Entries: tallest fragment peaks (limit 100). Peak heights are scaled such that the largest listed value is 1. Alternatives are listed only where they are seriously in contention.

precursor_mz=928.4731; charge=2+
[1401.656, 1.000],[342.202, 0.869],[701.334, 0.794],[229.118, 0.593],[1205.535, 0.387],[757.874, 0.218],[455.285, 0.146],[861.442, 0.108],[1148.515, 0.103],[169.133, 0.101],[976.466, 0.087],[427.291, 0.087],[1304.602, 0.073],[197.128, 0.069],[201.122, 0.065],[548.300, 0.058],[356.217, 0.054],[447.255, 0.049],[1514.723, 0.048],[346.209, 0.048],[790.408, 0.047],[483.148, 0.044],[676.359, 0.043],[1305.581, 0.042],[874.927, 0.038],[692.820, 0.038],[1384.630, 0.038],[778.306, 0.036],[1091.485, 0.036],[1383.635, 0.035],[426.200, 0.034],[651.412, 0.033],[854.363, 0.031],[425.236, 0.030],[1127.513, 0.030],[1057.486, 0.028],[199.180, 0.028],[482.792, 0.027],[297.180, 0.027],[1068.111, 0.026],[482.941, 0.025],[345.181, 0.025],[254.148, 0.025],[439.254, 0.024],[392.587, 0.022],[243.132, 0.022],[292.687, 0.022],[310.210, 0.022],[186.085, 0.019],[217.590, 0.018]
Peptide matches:
#1 VEILPVGGDDANQTTAQK: near certain, 99%
Modifications: none
Monoisotopic mass: 1854.9323 Da
Precursor mass error: -0.4 ppm
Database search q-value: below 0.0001
Species: [Clostridium] asparagiforme
Marked peaks:
1401.66: y(14)
342.20: b(3)
701.33: y(14)++
229.12: b(2)
1205.54: y(12)
757.87: y(15)++
455.29: b(4)
861.44: y(8)
1148.52: y(11)
169.13: internal PV-CO
976.47: y(9)
427.29: a(4)
1304.60: y(13)
197.13: internal PV
201.12: a(2)
548.30: y(5)
356.22: internal EIL
447.26: y(4)
346.21: y(3)
790.41: y(7)
676.36: y(6)
692.82: y(14)-NH3++
1384.63: y(14)-NH3
1091.49: y(10)
1383.64: y(14)-H2O
426.20: internal PVGGD
651.41: b(6)
254.15: internal PVG
243.13: internal EI
310.21: internal LPV

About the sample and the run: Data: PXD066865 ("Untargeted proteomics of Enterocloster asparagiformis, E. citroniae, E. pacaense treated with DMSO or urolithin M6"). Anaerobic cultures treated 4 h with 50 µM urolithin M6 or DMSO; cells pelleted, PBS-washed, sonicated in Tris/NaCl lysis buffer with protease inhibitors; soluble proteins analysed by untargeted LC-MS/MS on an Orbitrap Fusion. Experimental condition: material: cell lysate; treatment: vehicle (DMSO); time: 4 h. Protease used: trypsin. The experiment used Orbitrap Fusion as its mass spectrometer.